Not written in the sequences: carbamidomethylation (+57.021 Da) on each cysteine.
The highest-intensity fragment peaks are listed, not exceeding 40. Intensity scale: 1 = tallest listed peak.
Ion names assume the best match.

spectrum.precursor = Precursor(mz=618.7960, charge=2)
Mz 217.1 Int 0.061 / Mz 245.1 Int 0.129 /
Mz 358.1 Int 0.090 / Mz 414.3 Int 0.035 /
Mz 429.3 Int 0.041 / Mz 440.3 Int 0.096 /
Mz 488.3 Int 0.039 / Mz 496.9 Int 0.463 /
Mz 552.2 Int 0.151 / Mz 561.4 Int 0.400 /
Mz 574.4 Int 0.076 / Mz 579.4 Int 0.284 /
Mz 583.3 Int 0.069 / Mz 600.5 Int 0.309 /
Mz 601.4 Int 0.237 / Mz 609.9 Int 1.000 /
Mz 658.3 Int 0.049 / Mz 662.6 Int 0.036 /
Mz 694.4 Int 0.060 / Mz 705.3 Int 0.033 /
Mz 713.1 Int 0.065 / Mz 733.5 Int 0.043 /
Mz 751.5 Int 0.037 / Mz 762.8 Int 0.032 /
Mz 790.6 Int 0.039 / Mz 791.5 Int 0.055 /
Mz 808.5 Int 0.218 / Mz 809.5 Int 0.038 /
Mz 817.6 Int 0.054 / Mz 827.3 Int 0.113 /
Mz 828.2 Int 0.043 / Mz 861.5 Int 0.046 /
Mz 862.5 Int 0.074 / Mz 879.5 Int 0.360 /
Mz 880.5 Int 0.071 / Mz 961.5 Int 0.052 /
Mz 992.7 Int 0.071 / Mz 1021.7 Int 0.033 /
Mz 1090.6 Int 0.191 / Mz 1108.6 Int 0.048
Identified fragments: 579.4 is y4, 694.4 is y5 +D, 808.5 is y6 +N, 879.5 is y7 +A, 440.3 is y7^2, 992.7 is y8 +I, 496.9 is y8^2, 245.1 is b2 +DE, 358.1 is b3 +I, 429.3 is b4 +A, 658.3 is b6 +ND, 961.5 is b8 +RF, 1090.6 is b9 +E, 790.6 is y6-H2O, 791.5 is y6-NH3, 861.5 is y7-H2O, 862.5 is y7-NH3, 217.1 is a2, 561.4 is y9^2 or y4-H2O, 609.9 is precursor-H2O^2, 809.5 is y6 13C, 880.5 is y7 13C
Suggested sequence: DEIANDRFEK, 99%
Molecular formula: C52H81N15O20; Precursor mass error: -0.6 ppm; Explained intensity: 73%; Taxon: Staphylococcus aureus; Precursor neutral mass: 1235.577 Da

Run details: The sample was obtained from Staphylococcus aureus subsp. aureus str. Newman. Experimental condition: strain: Newman; material: cells; medium: chemically defined medium without methionine; treatment: methionine addition after methionine deprivation; dose: 10 mM methionine. enzyme=trypsin. Fragment masses are of low resolution, good to about 0.5 m/z.